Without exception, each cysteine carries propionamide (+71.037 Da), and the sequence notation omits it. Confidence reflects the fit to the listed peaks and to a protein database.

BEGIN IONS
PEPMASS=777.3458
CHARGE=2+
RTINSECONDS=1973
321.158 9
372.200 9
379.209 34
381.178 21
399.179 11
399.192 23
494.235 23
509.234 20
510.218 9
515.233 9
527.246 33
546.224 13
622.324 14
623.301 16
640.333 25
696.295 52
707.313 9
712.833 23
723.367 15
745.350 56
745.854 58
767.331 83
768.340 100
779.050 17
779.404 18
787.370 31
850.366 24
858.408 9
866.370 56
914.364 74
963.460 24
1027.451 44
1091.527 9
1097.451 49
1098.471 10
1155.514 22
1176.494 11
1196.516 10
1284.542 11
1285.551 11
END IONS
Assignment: unknown
Precursor neutral mass: 1552.677 Da

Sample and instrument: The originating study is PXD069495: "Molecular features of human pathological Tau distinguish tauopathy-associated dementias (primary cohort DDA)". Sample from Homo sapiens. Sample details: material: cerebral cortex; clinical group: chronic traumatic encephalopathy; extract: sarkosyl-insoluble fraction. The digestion used trypsin. MS used: timsTOF Pro.